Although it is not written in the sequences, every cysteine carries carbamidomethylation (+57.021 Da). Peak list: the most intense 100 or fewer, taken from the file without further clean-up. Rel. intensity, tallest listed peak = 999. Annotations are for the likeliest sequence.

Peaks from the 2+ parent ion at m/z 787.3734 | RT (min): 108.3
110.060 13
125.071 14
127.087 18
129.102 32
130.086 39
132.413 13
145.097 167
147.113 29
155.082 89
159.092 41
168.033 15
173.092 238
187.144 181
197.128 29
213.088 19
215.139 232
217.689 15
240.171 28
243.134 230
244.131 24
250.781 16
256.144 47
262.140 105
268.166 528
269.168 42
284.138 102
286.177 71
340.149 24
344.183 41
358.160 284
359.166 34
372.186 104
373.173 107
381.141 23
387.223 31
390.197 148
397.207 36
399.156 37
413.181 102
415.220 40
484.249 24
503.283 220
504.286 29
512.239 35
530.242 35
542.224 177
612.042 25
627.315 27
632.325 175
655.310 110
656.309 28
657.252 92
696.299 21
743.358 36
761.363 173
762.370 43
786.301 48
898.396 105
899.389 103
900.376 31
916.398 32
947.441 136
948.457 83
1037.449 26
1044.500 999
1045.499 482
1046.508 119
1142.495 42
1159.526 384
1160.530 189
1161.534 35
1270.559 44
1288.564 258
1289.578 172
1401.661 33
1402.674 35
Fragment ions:
m/z 147.113: y1 +K
m/z 262.140: y2 +D
m/z 390.197: y3 +Q
m/z 503.283: y4 +I
m/z 632.325: y5 +E
m/z 761.363: y6 +E
m/z 947.441: y7 +W
m/z 1044.500: y8 +P
m/z 1159.526: y9 +D
m/z 1288.564: y10 +E
m/z 1401.661: y11 +I
m/z 173.092: b2 +AT
m/z 286.177: b3 +I
m/z 415.220: b4 +E
m/z 530.242: b5 +D
m/z 129.102: y1-H2O
m/z 130.086: y1-NH3
m/z 244.131: y2-H2O
m/z 372.186: y3-H2O
m/z 373.173: y3-NH3
m/z 743.358: y6-H2O
m/z 1142.495: y9-NH3
m/z 1270.559: y10-H2O
m/z 155.082: b2-H2O
m/z 268.166: b3-H2O
m/z 397.207: b4-H2O
m/z 512.239: b5-H2O
m/z 145.097: a2
m/z 387.223: a4
m/z 187.144: internal-TI-CO
m/z 197.128: internal-TI-H2O
m/z 213.088: internal-DP
m/z 215.139: internal-TI
m/z 243.134: internal-IE
m/z 256.144: internal-PW-CO
m/z 284.138: internal-PW
m/z 340.149: internal-IED-H2O
m/z 344.183: internal-TIE
m/z 358.160: internal-IED
m/z 413.181: internal-PWE
m/z 542.224: internal-PWEE
m/z 655.310: internal-PWEEI
m/z 159.092: immonium W
m/z 269.168: b3-H2O isotope
m/z 359.166: internal-IED isotope
m/z 504.286: y4 isotope
m/z 656.309: internal-PWEEI isotope
m/z 762.370: y6 isotope
m/z 948.457: y7 isotope
m/z 1045.499: y8 isotope
m/z 1046.508: y8 2nd isotope
m/z 1160.530: y9 isotope
m/z 1161.534: y9 2nd isotope
m/z 1289.578: y10 isotope
m/z 1402.674: y11 isotope
Peptide matches:
1. ATIEDPWEEIQDK: 99%
Modified residues: none
Elemental formula: C69H104N16O26
Calculated monoisotopic mass: 1572.7308 Da
Explained intensity: 91%
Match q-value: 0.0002
Source protein: Small ribosomal subunit protein bS1 (rpsA, P56008)
Measured neutral mass: 1572.732 Da
Order taken from the database: A1-T2

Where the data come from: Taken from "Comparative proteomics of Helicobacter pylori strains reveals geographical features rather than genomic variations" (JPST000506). Sample conditions: organism: Helicobacter pylori. The enzyme used for digestion was trypsin.